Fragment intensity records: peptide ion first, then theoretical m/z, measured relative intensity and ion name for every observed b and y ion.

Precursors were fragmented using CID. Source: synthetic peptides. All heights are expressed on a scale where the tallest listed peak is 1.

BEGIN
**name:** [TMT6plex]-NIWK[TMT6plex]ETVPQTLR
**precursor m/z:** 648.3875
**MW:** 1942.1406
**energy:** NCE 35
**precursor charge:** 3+
Peak m/z,I,Ion
288.203,0.02,y2
344.213,0.22,b1
389.251,0.02,y3
457.297,0.19,b2
500.821,0.23,b4++
517.309,0.01,y4
565.342,0.54,b5++
614.362,0.59,y5
615.866,0.76,b6++
643.377,0.08,b3
665.400,1.00,b7++
713.430,0.11,y6
713.927,0.04,b8++
743.933,0.28,y10++
777.956,0.24,b9++
800.475,0.36,y11++
814.478,0.28,y7
828.480,0.29,b10++
885.022,0.24,b11++
943.521,0.11,y8
1129.677,0.01,b5
1230.725,0.02,b6
1329.793,0.12,b7
END

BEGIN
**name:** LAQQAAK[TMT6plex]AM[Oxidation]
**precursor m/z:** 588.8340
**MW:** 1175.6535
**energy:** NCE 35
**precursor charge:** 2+
Peak m/z,I,Ion
166.053,0.01,y1
185.128,0.03,b2
237.090,0.26,y2
313.187,0.15,b3
333.196,0.02,y4++
368.715,0.04,y5++
432.744,0.11,y6++
441.246,0.16,b4
470.793,0.24,b7++
496.773,0.60,y7++
506.311,0.57,b8++
512.283,0.46,b5
532.292,0.13,y8++
594.348,0.31,y3
665.385,1.00,y4
736.422,0.57,y5
864.481,0.29,y6
940.578,0.50,b7
992.540,0.01,y7
1011.615,0.17,b8
END

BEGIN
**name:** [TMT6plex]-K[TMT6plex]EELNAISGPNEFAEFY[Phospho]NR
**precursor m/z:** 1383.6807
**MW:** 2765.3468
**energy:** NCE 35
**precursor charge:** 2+
Peak m/z,I,Ion
532.192,0.02,y3
587.428,0.11,b1
679.260,0.10,y4
683.777,0.01,y10++
716.471,0.13,b2
755.804,0.02,y12++
808.303,0.01,y5
812.346,0.01,y13++
845.513,0.15,b3
879.340,0.09,y6
944.514,0.02,b13++
958.597,0.14,b4
961.428,0.02,y16++
980.033,0.04,b14++
1025.949,0.01,y17++
1026.408,0.18,y7
1044.554,0.06,b15++
1072.640,0.23,b5
1090.470,0.04,y18++
1118.089,0.04,b16++
1143.677,0.34,b6
1155.451,0.04,y8
1239.603,0.07,b17++
1256.761,0.71,b7
1269.494,0.09,y9
1296.625,0.08,b18++
1343.793,1.00,b8
1366.546,0.16,y10
1400.815,0.11,b9
1423.568,0.19,y11
1497.868,0.02,b10
1510.600,0.36,y12
1611.911,0.08,b11
1623.684,0.10,y13
1694.721,0.12,y14
1740.953,0.16,b12
1808.764,0.07,y15
1888.022,0.08,b13
1921.848,0.07,y16
1959.059,0.08,b14
END

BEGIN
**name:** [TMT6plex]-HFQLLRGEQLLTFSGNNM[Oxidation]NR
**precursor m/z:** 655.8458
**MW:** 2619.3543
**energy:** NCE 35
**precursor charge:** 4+
Peak m/z,I,Ion
289.162,0.04,y2
321.682,0.02,b3++
332.645,0.03,y5++
361.156,0.05,y6++
404.672,0.07,y7++
436.197,0.05,y3
446.921,0.08,b9+++
478.206,0.18,y8++
484.616,0.34,b10+++
512.816,0.04,b6++
514.298,0.01,b2
522.310,0.30,b11+++
528.730,0.16,y9++
541.327,0.04,b7++
550.240,1.00,y4
555.993,0.84,b12+++
585.272,0.04,y10++
605.016,0.06,b13+++
605.848,0.08,b8++
622.648,0.10,y16+++
634.026,0.74,b14+++
642.356,0.06,b3
664.283,0.13,y5
669.878,0.22,b9++
691.048,0.11,b16+++
703.029,0.02,y18+++
705.843,0.02,y12++
721.305,0.49,y6
726.420,0.91,b10++
729.062,0.11,b17+++
752.051,0.02,y19+++
755.440,0.01,b4
778.074,0.15,b18+++
782.962,0.89,b11++
798.875,0.02,y14++
808.337,0.46,y7
816.088,0.08,b19+++
833.486,0.66,b12++
868.524,0.01,b5
876.926,0.01,y15++
907.020,0.12,b13++
950.536,0.09,b14++
955.405,0.13,y8
979.047,0.04,b15++
1056.453,0.12,y9
END

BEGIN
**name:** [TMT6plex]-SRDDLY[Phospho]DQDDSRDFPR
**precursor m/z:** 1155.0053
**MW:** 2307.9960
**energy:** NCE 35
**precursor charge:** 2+
Peak m/z,I,Ion
419.240,0.68,y3
473.303,0.10,b2
534.267,0.14,y4
588.330,0.75,b3
690.368,0.03,y5
703.357,0.57,b4
747.288,0.02,y11++
777.400,1.00,y6
810.325,0.03,b11++
816.441,0.04,b5
861.344,0.02,y13++
888.375,0.03,b12++
892.427,0.73,y7
918.857,0.01,y14++
945.889,0.03,b13++
996.908,0.05,y15++
1007.454,0.05,y8
1019.423,0.22,b14++
1059.471,0.12,b6
1067.949,0.40,b15++
1135.513,0.33,y9
1174.498,0.62,b7
1250.540,0.05,y10
1302.557,0.10,b8
1417.583,0.54,b9
1493.569,0.02,y11
1532.610,0.59,b10
1606.653,0.26,y12
1721.680,0.30,y13
1775.744,0.13,b12
1836.707,0.04,y14
1890.770,0.26,b13
END

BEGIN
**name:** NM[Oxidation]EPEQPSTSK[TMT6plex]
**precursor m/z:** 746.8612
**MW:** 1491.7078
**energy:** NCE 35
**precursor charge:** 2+
Peak m/z,I,Ion
262.086,0.20,b2
374.724,0.02,y5++
376.276,0.18,y1
391.128,0.50,b3
463.308,0.24,y2
488.181,0.02,b4
503.274,0.02,y7++
551.801,0.30,y8++
564.355,0.19,y3
616.322,0.13,y9++
617.224,0.20,b5
651.387,0.15,y4
689.840,0.09,y10++
842.335,0.03,b7
876.499,0.16,y6
929.367,0.03,b8
1005.541,0.02,y7
1030.415,0.03,b9
1102.594,1.00,y8
1117.447,0.05,b10
1231.637,0.12,y9
END

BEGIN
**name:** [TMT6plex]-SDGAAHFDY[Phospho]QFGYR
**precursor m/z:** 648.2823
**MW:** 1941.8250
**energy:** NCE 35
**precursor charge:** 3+
Peak m/z,I,Ion
317.202,0.03,b1
335.669,0.02,y5++
338.182,0.06,y2
384.696,0.43,b6++
395.204,0.13,y3
432.229,0.24,b2
457.184,0.02,y6++
458.230,0.12,b7++
489.251,0.09,b3
514.697,0.04,y7++
515.743,0.37,b8++
542.272,0.19,y4
560.288,0.24,b4
588.232,0.27,y8++
631.325,1.00,b5
637.258,0.22,b9++
656.761,0.09,y9++
670.331,0.07,y5
692.280,0.10,y10++
701.287,0.20,b10++
727.798,0.03,y11++
756.309,0.29,y12++
768.384,0.16,b6
774.822,0.11,b11++
803.332,0.15,b12++
813.822,0.02,y13++
884.864,0.07,b13++
913.360,0.21,y6
915.452,0.05,b7
1028.387,0.33,y7
1030.479,0.07,b8
1175.456,0.27,y8
END

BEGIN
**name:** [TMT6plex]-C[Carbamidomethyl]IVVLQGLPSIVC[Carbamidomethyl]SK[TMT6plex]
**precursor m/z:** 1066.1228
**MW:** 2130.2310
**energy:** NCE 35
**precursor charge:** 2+
Peak m/z,I,Ion
376.276,0.02,y1
390.201,0.07,b1
463.308,0.05,y2
503.285,0.25,b2
602.353,0.53,b3
623.338,0.15,y3
701.422,0.53,b4
722.407,0.15,y4
814.506,0.38,b5
835.491,0.04,y5
922.523,0.05,y6
942.564,0.34,b6
999.586,0.34,b7
1019.576,1.00,y7
1112.670,0.59,b8
1132.660,0.14,y8
1189.681,0.58,y9
1296.755,0.02,b10
1317.740,0.24,y10
1409.839,0.02,b11
1430.824,0.32,y11
1508.907,0.04,b12
1529.892,0.19,y12
1628.961,0.09,y13
1668.938,0.01,b13
1742.045,0.03,y14
END

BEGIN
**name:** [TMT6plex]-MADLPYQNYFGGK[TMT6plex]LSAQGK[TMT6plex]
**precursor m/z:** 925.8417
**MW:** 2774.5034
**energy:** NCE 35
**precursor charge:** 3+
Peak m/z,I,Ion
361.211,0.07,b1
376.276,0.03,y1
432.248,0.07,b2
433.297,0.08,y2
547.275,0.77,b3
561.356,0.04,y3
595.387,0.03,y7++
623.898,0.06,y8++
632.393,0.10,y4
652.409,0.07,y9++
660.359,0.28,b4
719.425,0.18,y5
725.943,0.13,y10++
757.412,0.03,b5
807.474,0.11,y11++
832.509,0.12,y6
864.496,0.14,y12++
928.525,0.02,y13++
972.508,0.16,b13++
1010.057,0.07,y14++
1029.050,0.14,b14++
1048.533,0.04,b7
1058.583,0.74,y15++
1072.566,0.07,b15++
1108.085,0.05,b16++
1115.125,1.00,y16++
1162.576,0.05,b8
1172.639,0.14,y17++
1189.767,0.01,y7
1200.625,0.03,b18++
1208.157,0.18,y18++
1246.788,0.04,y8
1303.810,0.11,y9
1325.640,0.04,b9
1450.878,0.07,y10
1472.708,0.03,b10
1529.730,0.02,b11
1613.942,0.01,y11
1727.984,0.01,y12
END